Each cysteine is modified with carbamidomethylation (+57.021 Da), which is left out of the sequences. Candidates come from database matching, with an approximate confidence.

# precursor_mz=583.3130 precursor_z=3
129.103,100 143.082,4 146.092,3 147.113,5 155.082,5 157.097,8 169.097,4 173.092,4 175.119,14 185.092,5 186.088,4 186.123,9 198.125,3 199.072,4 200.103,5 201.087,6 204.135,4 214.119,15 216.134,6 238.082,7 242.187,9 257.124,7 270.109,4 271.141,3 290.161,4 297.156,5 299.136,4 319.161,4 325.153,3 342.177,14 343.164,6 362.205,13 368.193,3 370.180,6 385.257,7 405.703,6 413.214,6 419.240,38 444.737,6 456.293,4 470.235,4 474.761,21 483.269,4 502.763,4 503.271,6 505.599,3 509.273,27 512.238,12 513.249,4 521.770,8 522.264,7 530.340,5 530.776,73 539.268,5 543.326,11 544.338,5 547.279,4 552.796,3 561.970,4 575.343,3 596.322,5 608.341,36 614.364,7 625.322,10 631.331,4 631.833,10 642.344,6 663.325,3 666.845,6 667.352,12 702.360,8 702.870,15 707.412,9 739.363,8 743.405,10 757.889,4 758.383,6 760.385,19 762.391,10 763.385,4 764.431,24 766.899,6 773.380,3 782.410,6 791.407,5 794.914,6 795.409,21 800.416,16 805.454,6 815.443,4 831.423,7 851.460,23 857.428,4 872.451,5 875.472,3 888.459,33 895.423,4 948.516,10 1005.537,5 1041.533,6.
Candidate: LKAEAETGPSGVVFGGTK
Match probability: 0.99
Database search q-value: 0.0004 | Precursor neutral mass: 1746.917 Da | Stretches of unproven order: L1-K2, A3-E6, G15-T17
Assignments: y1-H2O+ (129.10) | y1+ (147.11) | y4-NH3++ (173.09) | b2+ (242.19) | internal GPSG (299.14) | internal TGPS (343.16) | y4+ (362.21) | y10++ (474.76) | y11++ (503.27) | y5+ (509.27) | y6+ (608.34) | b6-NH3+ (625.32) | b6+ (642.34) | y7+ (707.41) | y8+ (764.43) | b8-H2O+ (782.41) | b8+ (800.42) | y9+ (851.46) | y10+ (948.52) | y11+ (1005.54)

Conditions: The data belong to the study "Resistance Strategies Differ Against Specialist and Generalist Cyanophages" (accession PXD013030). Conditions of this sample: organism: Synechococcus; treatment: cyanophage infection. Proteins were subjected to digestion with trypsin. Run on Q Exactive, fragmented with HCD.